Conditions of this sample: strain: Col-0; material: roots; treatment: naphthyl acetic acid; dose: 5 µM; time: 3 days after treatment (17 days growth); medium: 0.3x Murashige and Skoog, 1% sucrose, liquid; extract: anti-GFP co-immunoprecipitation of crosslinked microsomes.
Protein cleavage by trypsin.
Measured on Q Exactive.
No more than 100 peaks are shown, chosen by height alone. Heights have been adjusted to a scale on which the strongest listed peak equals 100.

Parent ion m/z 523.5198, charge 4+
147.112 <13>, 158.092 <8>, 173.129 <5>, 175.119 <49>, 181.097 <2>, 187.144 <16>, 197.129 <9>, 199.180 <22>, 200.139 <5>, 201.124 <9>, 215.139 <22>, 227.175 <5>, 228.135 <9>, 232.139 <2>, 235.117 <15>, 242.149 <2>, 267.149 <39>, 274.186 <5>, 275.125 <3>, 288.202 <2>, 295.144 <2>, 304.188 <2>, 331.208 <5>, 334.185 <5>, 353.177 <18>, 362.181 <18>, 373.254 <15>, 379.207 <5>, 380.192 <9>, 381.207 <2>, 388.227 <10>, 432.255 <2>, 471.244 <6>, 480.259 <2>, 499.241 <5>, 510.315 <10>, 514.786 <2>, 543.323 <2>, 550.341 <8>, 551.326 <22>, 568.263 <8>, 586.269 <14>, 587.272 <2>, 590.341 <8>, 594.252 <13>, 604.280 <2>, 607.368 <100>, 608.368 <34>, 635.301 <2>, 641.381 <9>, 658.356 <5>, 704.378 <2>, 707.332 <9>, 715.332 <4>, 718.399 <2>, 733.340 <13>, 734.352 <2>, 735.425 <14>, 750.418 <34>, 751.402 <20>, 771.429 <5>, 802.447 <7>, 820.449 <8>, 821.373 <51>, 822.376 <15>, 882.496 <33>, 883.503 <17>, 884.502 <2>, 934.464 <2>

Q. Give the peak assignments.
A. y1 +R 175.119 | y2 +V 274.186 | y3 +V 373.254 | y4 +H 510.315 | y5 +P 607.368 | y5 2+ 304.188 | y6 +Q 735.425 | y7 +F 882.496 | b3 +EIH 380.192 | b5 +HS 604.280 | y1-NH3 158.092 | y5-NH3 590.341 | y6-NH3 718.399 | b3-H2O 362.181 | b4-H2O 499.241 | b5-H2O 586.269 | b6-H2O 733.340 | a2 215.139 | internal PH 235.117 | internal HH 275.125 | internal PHV 334.185 | internal PM(ox)TLFQ 734.352 | b5-H2O isotope 587.272 | y5 isotope 608.368 | y7 isotope 883.503 | y7 2nd isotope 884.502

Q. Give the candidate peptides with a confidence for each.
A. {"EIHHSFPM(ox)TLFQPHVVR": "99%"}

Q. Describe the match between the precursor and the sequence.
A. The m/z should be 523.5203 in theory, so the error is -0.9 ppm.

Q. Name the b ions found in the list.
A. b3 and b5.

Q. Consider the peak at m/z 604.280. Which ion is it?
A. What appears at m/z 604.280 is b5, namely the first 5 residues (EIHHS), charge 1+.